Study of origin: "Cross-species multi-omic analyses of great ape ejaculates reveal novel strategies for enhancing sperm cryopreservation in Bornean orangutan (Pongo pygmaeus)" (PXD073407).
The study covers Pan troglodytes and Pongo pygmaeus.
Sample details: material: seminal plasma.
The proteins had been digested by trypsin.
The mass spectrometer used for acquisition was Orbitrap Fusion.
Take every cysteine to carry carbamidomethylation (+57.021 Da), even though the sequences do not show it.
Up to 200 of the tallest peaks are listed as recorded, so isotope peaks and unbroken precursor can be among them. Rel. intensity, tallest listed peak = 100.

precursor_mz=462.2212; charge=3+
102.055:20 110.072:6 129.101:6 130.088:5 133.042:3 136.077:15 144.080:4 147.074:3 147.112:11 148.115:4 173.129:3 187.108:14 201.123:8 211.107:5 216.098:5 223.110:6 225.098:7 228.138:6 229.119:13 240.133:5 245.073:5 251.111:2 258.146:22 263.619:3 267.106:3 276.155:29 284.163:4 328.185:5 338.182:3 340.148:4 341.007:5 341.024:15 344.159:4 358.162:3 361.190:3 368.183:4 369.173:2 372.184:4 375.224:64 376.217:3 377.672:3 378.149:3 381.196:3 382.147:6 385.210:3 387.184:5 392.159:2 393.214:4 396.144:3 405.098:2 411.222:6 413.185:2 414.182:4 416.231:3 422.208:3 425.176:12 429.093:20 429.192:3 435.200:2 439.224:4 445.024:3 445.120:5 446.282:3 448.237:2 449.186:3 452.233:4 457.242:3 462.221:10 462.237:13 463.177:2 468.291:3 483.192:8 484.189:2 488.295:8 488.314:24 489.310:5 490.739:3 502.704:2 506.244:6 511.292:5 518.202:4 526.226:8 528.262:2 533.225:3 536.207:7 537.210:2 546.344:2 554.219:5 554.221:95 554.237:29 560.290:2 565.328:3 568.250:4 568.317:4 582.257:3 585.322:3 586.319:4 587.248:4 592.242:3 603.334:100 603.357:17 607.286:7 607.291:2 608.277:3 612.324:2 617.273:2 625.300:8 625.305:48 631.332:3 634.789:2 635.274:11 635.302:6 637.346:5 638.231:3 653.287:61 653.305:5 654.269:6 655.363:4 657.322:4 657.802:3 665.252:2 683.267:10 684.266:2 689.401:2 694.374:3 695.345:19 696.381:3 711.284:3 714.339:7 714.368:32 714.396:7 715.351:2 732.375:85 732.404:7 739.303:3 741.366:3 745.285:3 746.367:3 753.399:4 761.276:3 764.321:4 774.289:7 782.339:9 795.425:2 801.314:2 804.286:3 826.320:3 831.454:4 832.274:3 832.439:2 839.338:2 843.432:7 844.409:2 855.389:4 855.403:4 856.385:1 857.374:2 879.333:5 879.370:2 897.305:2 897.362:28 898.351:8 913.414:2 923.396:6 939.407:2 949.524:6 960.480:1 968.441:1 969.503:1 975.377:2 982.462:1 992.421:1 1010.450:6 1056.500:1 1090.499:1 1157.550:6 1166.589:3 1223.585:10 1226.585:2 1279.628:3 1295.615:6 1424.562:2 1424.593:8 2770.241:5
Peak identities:
147.112 y1
276.155 y2
375.224 y3
488.314 y4
603.334 y5
732.375 y6
831.454 y7
416.231 y7(2+)
960.480 y8
1226.585 y10
657.322 y11(2+)
425.176 b4
554.221 b5
653.287 b6
782.339 b7
897.362 b8
449.186 b8(2+)
1010.450 b9
129.101 y1-18
130.088 y1-17
258.146 y2-18
585.322 y5-18
586.319 y5-17
714.368 y6-18
1295.615 y11-18
536.207 b5-18
635.274 b6-18
764.321 b7-18
879.333 b8-18
992.421 b9-18
526.226 a5
462.221 precursor(3+)
201.123 internal EV-28
211.107 internal EV-18
225.098 internal SH
229.119 internal EV
267.106 internal HE
328.185 internal DLV
340.148 internal EEV-18
358.162 internal EEV
102.055 imm. E
110.072 imm. H
537.210 b5-18 iso1
Candidate sequences:
1) ASHEEVEDLVEK (almost certain, 99%)
Mods: none
Molecular formula: C58H93N15O24
Calculated monoisotopic mass: 1383.6518 Da
Precursor mass error: -7.2 ppm
Matched intensity: 52%
Cleavages seen: 10 of 11
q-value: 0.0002
Protein: Galectin-3-binding protein (LGALS3BP, H2QE00)
Residues: 334-345
Species: Pan troglodytes
Observed mass: 1383.642 Da